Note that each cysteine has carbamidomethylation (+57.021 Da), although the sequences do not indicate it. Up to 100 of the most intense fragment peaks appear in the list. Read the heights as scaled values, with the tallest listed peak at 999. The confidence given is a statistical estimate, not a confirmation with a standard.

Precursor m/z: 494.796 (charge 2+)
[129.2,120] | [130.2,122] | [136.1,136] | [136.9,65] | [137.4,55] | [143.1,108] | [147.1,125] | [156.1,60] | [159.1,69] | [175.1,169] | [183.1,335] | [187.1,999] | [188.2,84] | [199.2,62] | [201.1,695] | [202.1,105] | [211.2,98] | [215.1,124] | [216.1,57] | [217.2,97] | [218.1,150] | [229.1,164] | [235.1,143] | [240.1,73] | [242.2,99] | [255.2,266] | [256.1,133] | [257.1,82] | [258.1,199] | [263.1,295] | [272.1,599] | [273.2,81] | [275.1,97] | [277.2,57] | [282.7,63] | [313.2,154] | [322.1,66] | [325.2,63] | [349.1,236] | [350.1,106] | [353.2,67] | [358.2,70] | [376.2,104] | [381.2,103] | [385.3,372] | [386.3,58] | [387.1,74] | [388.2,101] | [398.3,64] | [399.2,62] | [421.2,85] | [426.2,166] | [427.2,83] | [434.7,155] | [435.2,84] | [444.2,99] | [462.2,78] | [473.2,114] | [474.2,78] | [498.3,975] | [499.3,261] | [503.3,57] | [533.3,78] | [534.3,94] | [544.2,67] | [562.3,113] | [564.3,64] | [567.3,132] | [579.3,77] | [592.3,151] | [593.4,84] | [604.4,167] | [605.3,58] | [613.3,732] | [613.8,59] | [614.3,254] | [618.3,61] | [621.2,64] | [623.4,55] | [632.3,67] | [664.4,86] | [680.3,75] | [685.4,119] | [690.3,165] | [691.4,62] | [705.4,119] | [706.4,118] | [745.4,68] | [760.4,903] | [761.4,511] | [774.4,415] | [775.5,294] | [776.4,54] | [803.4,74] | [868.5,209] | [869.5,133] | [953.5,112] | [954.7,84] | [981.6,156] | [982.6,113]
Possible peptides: {"TLGLAALMAK": "very strong"}
Mods: none
Chemical formula: C44H81N11O12S
Explained intensity: 26%
Cleavages seen: 8 of 9
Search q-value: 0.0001
From protein: Endonuclease MutS2 (mutS2, Q10ZB7)
Taxon: Trichodesmium erythraeum
Order taken from the database: T1-L2
Annotated peaks: 147.1 (y1+); 218.1 (y2+); 349.1 (y3+); 462.2 (y4+); 533.3 (y5+); 604.4 (y6+); 774.4 (y8+); 215.1 (b2+); 272.1 (b3+); 385.3 (b4+); 201.1 (y2-NH3+); 187.1 (a2+); 444.2 (y4-H2O+ or y9++); 386.3 (b4+ isotope); 605.3 (y6+ isotope)

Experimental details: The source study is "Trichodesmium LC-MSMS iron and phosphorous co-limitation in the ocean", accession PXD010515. The origin of the sample is Trichodesmium erythraeum IMS101. Sample conditions: strain: IMS101. Enzyme: trypsin. Spectra were acquired on Orbitrap Fusion. Fragments were measured at unit resolution, so match them within 0.5 m/z.